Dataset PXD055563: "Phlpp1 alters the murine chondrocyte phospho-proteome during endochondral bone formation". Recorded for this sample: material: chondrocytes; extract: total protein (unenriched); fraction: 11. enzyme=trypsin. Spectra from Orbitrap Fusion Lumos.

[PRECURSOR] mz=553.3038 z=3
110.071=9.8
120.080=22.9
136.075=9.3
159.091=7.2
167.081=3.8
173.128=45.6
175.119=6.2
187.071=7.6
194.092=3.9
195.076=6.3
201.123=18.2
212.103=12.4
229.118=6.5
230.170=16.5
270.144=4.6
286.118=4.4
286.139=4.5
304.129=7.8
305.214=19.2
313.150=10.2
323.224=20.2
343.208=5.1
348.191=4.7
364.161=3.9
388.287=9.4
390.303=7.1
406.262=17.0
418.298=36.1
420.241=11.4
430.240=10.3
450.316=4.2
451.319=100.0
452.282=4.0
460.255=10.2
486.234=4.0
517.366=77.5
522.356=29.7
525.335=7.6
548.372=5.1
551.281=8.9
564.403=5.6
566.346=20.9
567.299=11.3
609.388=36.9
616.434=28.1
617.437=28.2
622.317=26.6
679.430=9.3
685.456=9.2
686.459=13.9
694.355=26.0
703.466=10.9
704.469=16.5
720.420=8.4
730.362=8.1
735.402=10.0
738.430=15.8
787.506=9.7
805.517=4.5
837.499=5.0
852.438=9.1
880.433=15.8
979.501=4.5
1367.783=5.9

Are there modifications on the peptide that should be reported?
Yes, the peptide is modified: a TMTpro tag on K13.

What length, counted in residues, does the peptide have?
It contains 13 residues.

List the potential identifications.
SLFSSIGEVESAK[TMTpro] (prob. 99%)

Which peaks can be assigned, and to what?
[(451.319, "y1"), (173.128, "a2"), (609.388, "y3"), (522.356, "y2"), (120.080, "F immonium"), (305.214, "intact tag"), (201.123, "b2"), (738.430, "y4"), (720.420, "y4-H2O"), (837.499, "y5"), (348.191, "b3"), (286.139, "GEV internal")]

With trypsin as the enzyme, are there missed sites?
None.

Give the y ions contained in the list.
y1, y2, y3, y4 and y5.

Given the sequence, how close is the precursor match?
By calculation the m/z is 553.3038, which means an error of 0.0 ppm.